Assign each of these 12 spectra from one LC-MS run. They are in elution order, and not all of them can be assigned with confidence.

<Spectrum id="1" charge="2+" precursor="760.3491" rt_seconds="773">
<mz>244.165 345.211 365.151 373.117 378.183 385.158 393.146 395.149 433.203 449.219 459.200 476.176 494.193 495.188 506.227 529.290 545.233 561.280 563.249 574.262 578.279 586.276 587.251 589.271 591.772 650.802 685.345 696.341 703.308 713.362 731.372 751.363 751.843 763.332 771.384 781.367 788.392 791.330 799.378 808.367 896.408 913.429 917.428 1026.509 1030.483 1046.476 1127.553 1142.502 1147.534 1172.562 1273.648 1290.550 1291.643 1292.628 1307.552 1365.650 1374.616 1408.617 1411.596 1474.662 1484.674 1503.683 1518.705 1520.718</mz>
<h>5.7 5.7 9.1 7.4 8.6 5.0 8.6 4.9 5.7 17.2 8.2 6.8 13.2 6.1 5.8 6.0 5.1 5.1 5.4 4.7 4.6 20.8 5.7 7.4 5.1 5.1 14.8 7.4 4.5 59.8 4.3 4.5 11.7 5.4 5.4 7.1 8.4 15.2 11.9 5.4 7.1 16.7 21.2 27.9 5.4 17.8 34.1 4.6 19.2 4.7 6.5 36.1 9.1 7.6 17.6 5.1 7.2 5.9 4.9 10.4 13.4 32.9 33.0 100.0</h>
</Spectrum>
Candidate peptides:
* (+57.02)-GDYTLNNVHAC(+57.02)AK, low
* GD(+57.02)YTLNNVHAC(+57.02)AK, very low
Explained peaks (best match): [(378.183, "y3"), (449.219, "y4"), (586.276, "y5"), (685.345, "y6"), (799.378, "y7"), (913.429, "y8"), (1026.509, "y9"), (1127.553, "y10"), (393.146, "b3"), (494.193, "b4"), (1142.502, "b10"), (896.408, "y8-NH3"), (476.176, "b4-H2O"), (589.271, "b5-H2O"), (703.308, "b6-H2O"), (563.249, "b10-NH3^2"), (365.151, "a3"), (751.843, "p-NH3^2")]

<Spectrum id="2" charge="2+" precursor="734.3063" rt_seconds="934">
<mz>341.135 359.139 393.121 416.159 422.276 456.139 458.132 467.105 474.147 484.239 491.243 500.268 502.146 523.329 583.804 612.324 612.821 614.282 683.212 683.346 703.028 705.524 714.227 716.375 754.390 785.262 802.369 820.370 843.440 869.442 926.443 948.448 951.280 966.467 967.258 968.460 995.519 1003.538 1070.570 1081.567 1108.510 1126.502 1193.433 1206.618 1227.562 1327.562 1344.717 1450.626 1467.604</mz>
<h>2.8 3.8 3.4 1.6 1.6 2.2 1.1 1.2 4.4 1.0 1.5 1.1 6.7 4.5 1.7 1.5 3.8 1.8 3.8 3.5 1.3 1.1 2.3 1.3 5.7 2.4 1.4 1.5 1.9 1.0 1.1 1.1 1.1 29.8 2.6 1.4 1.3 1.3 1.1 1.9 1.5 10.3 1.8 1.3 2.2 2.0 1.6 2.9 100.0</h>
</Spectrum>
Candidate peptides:
* C(+39.99)PTC(+57.02)PDAC(+57.02)TFKK, moderate
Explained peaks: [(422.276, "y3"), (523.329, "y4"), (683.346, "y5"), (754.390, "y6"), (966.467, "y8"), (1126.502, "y9"), (1227.562, "y10"), (614.282, "y10^2"), (502.146, "b4"), (714.227, "b6"), (785.262, "b7"), (948.448, "y8-H2O"), (1108.510, "y9-H2O"), (474.147, "a4"), (1467.604, "p"), (359.139, "internal PTC(+57.02)")]

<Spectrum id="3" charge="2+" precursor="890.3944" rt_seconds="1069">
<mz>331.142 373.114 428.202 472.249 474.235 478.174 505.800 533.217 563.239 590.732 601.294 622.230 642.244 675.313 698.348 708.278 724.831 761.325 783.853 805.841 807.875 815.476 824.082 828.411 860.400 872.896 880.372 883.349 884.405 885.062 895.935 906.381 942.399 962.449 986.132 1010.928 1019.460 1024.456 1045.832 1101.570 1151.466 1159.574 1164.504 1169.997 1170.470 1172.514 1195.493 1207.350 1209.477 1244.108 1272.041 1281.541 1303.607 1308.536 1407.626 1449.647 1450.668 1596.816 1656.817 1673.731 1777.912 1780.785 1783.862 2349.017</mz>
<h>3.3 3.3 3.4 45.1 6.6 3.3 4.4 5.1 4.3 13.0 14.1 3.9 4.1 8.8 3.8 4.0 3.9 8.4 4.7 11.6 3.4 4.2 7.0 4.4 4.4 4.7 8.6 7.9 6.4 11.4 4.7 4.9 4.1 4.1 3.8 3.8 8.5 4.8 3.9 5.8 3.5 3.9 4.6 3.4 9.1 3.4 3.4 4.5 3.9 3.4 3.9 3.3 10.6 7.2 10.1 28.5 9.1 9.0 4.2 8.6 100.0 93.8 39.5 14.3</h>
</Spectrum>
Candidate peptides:
* (+57.02)-LC(+57.02)M(+15.99)GSGLNLC(+57.02)EPNNK, high
PTMs: carbamidomethylation on the N-terminus, carbamidomethylation on C2, oxidation on M3 and carbamidomethylation on C10 | Residues the ladder does not order: L1-C2, G4-S5, G6-N8, P12-K15
Explained peaks: [(472.249, "y4"), (601.294, "y5"), (761.325, "y6"), (1449.647, "y13"), (331.142, "b2"), (478.174, "b3"), (622.230, "b5"), (906.381, "b8"), (1019.460, "b9"), (1308.536, "b11")]

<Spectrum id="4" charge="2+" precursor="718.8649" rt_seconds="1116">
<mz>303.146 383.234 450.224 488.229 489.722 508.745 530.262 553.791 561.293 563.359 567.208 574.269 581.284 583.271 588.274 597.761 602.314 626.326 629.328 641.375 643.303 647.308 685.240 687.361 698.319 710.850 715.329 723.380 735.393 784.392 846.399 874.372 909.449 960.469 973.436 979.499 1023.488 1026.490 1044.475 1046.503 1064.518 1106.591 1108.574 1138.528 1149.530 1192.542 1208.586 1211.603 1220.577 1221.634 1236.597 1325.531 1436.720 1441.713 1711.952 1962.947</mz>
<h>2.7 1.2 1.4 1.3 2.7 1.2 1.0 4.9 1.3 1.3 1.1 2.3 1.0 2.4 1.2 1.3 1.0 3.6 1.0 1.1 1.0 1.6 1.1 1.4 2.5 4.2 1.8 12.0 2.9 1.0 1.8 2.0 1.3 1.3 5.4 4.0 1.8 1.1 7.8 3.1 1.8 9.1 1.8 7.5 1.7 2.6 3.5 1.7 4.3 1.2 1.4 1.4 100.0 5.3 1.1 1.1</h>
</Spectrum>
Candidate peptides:
* (+57.02)-C(+57.02)LKDGAGDVAFVK, moderate
Explained peaks: [(563.359, "y5"), (735.393, "y7"), (1106.591, "y11"), (553.791, "y11^2"), (574.269, "b4"), (874.372, "b8"), (973.436, "b9"), (1044.475, "b10"), (960.469, "y10-H2O"), (303.146, "a2"), (1436.720, "p")]

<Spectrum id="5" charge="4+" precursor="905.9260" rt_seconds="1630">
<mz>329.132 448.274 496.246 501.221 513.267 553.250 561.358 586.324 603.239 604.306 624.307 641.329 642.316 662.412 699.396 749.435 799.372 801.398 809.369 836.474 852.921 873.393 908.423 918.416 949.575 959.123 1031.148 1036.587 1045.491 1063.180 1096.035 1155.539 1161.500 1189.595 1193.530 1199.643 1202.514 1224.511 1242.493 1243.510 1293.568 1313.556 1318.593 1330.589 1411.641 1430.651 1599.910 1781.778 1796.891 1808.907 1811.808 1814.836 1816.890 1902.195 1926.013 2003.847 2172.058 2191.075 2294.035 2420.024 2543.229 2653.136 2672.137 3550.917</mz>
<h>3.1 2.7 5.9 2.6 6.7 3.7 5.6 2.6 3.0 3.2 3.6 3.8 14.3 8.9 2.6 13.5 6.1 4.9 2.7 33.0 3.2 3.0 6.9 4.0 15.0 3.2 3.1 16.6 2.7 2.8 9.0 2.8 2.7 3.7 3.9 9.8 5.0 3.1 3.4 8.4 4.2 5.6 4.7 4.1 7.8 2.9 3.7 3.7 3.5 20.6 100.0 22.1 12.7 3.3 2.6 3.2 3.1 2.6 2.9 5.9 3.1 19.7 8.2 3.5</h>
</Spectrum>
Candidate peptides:
* VDNALQSGN(+0.98)SQESVTEQDSKDSTYSLSSTLTLSK, low
* VDNALQSGNSQESVTEQDSKDSTYSLSSTLTLSK selected as M+1, very low
* VDNALQSGNSQ(+0.98)ESVTEQDSKDSTYSLSSTLTLSK, very low
* VDNALQ(+0.98)SGNSQESVTEQDSKDSTYSLSSTLTLSK, very low
Explained peaks (best match): [(448.274, "y4"), (561.358, "y5"), (662.412, "y6"), (749.435, "y7"), (836.474, "y8"), (949.575, "y9"), (1036.587, "y10"), (1199.643, "y11"), (1045.491, "y19^2"), (2191.075, "y20"), (1096.035, "y20^2"), (513.267, "b5"), (641.329, "b6"), (1430.651, "b14"), (2672.137, "b25"), (496.246, "b5-NH3"), (624.307, "b6-NH3"), (1313.556, "b13-H2O"), (1202.514, "b23-H2O^2")]

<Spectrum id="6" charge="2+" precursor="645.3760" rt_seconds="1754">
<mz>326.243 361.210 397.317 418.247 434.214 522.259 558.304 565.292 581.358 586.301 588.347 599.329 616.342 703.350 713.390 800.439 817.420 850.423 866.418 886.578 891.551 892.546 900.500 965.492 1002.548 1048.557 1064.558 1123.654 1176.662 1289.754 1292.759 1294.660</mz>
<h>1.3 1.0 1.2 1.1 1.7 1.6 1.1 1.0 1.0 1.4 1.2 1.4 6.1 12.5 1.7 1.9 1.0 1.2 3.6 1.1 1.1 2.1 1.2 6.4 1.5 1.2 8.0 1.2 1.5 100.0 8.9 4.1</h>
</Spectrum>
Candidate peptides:
* (+57.02)-ANRPFLVFIR, very low
Explained peaks: [(891.551, "y7"), (581.358, "y9^2"), (1002.548, "b8"), (418.247, "y3-NH3"), (1289.754, "p")]

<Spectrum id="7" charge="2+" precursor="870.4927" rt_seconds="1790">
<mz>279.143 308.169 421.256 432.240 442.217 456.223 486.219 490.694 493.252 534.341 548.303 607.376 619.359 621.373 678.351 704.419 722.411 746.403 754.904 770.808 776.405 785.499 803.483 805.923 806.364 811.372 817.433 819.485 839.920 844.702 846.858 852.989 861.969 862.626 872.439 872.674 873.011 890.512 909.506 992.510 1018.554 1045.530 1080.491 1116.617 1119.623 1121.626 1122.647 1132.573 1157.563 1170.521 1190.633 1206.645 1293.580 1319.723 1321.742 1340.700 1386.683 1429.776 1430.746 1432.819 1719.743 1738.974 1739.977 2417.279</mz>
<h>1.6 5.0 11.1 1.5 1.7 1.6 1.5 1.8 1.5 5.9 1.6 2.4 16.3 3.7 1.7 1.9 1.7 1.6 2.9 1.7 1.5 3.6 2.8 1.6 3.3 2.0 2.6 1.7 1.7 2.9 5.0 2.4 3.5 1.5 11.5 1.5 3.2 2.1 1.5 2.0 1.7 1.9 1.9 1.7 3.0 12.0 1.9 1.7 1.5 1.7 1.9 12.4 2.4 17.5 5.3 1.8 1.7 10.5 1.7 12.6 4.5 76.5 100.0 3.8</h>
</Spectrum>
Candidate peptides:
* IH(+57.02)LISTQSAIPYALR, low
* (+57.02)-IHLISTQSAIPYALR, very low
Explained peaks (best match): [(619.359, "y5"), (803.483, "y7"), (890.512, "y8"), (1018.554, "y9"), (1119.623, "y10"), (1206.645, "y11"), (1319.723, "y12"), (1432.819, "y13"), (308.169, "b2"), (421.256, "b3"), (534.341, "b4"), (621.373, "b5"), (722.411, "b6"), (1121.626, "b10"), (704.419, "b6-H2O"), (861.969, "p-NH3^2"), (1739.977, "p")]

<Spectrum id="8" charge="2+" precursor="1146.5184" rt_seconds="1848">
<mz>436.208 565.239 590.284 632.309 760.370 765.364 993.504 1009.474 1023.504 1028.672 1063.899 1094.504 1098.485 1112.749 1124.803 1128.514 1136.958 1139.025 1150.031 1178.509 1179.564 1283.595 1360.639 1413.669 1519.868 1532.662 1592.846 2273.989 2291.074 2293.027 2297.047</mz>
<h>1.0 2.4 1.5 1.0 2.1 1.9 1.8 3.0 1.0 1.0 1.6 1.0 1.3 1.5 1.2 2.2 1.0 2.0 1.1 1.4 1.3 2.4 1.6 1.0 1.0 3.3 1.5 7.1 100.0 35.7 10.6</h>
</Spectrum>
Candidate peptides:
* C(+57.02)LTQSGIN(+0.98)GTYSPFSLETC(+57.02)R, high
PTMs: carbamidomethylation on C1, deamidation on N8 and carbamidomethylation on C19 | Residues the ladder does not order: C1-I7, N8-G9, T10-S12, P13-F14, S15-L16, E17-R20
Explained peaks: [(565.239, "y4"), (765.364, "y6"), (1009.474, "y8"), (1360.639, "y11"), (1532.662, "y13"), (760.370, "b7"), (1178.509, "b11-H2O")]

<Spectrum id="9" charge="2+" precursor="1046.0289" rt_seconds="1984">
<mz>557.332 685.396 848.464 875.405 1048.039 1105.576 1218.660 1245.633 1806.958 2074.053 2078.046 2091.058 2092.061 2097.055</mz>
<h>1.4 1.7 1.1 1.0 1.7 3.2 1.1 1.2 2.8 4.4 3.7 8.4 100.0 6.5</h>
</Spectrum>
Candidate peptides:
* M(+15.99)SQGISSYLAWYQQKPGK selected as M+3, high
PTMs: oxidation on M1 | Residues the ladder does not order: M1-Y8, A10-W11, Q14-K18
Explained peaks: [(557.332, "y5"), (685.396, "y6"), (848.464, "y7"), (1105.576, "y9"), (1218.660, "y10")]

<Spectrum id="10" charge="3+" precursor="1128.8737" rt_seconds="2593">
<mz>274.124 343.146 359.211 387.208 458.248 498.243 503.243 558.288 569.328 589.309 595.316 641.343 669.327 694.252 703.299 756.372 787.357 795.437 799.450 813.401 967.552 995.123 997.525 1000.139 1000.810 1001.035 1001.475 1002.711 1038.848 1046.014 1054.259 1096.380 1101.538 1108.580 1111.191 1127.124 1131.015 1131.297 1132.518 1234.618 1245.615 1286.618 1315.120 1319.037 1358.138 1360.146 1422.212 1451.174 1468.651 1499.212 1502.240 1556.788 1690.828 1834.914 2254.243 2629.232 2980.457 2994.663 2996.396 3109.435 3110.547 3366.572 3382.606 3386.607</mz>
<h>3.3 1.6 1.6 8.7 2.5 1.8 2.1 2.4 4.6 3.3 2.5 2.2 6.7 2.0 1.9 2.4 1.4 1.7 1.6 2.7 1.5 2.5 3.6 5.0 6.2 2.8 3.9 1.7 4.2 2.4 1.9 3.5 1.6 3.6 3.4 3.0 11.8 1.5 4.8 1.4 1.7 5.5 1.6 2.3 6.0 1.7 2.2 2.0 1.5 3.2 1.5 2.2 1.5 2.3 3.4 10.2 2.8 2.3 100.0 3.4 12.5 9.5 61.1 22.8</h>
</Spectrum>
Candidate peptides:
* C(+57.02)LLPGQSGPLC(+57.02)DALATYAAAC(+57.02)Q(+0.98)AAGATVHPWR, low
* C(+57.02)LLPGQSGPLC(+57.02)DALATYAAAC(+57.02)QAAGATVHPWR selected as M+1, very low
Explained peaks (best match): [(458.248, "y3"), (595.316, "y4"), (795.437, "y6"), (1101.538, "y21^2"), (1286.618, "y24^2"), (2629.232, "y25"), (1315.120, "y25^2"), (1451.174, "y28^2"), (1000.139, "y29^3"), (274.124, "b2"), (387.208, "b3"), (669.327, "b6"), (756.372, "b7"), (813.401, "b8"), (2980.457, "y29-H2O"), (359.211, "a3"), (641.343, "a6")]

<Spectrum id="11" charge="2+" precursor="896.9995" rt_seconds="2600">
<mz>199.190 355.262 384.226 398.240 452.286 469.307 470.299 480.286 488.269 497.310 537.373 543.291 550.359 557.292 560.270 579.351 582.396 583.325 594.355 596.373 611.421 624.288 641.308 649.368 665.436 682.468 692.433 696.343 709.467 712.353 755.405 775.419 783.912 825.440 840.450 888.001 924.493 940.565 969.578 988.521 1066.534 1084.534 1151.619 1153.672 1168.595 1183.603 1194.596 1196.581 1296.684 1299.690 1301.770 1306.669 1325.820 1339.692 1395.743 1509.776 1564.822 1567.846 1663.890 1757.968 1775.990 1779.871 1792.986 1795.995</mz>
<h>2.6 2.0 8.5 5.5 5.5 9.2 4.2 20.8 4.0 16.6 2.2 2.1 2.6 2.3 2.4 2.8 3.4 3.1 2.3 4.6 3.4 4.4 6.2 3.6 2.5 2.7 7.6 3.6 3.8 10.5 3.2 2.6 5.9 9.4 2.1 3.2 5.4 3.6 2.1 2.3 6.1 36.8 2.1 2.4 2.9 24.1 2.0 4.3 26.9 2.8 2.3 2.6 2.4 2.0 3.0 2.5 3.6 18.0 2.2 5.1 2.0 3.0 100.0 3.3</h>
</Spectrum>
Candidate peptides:
* LLGNVLVC(+57.02)VLAH(+15.99)HFGK, moderate
* LLGNVLVC(+57.02)VLAHH(+15.99)FGK, very low
Explained peaks (best match): [(488.269, "y4"), (641.308, "y5"), (712.353, "y6"), (825.440, "y7"), (924.493, "y8"), (1084.534, "y9"), (1183.603, "y10"), (1296.684, "y11"), (1395.743, "y12"), (1509.776, "y13"), (755.405, "y13^2"), (783.912, "y14^2"), (840.450, "y15^2"), (398.240, "b4"), (497.310, "b5"), (709.467, "b7"), (624.288, "y5-NH3"), (480.286, "b5-NH3"), (692.433, "b7-NH3"), (888.001, "p-H2O^2"), (1792.986, "p"), (384.226, "internal LGNV")]

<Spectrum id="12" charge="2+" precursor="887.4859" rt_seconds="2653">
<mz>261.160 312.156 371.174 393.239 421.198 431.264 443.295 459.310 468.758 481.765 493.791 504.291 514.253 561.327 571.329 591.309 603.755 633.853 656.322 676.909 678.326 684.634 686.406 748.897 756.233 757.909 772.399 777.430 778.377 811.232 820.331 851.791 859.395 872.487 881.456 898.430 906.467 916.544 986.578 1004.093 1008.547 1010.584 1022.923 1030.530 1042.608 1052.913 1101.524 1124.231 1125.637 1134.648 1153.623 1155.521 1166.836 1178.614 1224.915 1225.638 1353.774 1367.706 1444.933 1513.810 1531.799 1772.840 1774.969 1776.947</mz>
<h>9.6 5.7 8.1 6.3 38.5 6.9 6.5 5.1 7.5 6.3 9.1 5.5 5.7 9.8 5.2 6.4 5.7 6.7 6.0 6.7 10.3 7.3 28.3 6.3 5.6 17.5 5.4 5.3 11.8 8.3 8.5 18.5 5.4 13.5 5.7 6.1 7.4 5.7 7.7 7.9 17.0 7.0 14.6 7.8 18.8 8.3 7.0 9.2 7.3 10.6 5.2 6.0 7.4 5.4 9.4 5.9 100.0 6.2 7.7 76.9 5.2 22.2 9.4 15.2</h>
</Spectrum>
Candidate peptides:
* FIC(+57.02)PLTGLWPIN(+0.98)TLK, low
Explained peaks: [(686.406, "y6"), (872.487, "y7"), (1042.608, "y9"), (1353.774, "y12"), (1513.810, "y13"), (261.160, "b2"), (421.198, "b3"), (1125.637, "y10-H2O"), (748.897, "y13-NH3^2"), (371.174, "internal IC(+57.02)P")]

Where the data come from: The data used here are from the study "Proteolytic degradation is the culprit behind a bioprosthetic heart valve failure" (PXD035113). The sample derives from Homo sapiens. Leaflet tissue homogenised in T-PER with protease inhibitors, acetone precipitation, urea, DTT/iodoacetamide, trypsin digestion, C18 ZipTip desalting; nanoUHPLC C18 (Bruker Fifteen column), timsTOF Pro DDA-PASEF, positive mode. Proteins were digested with trypsin.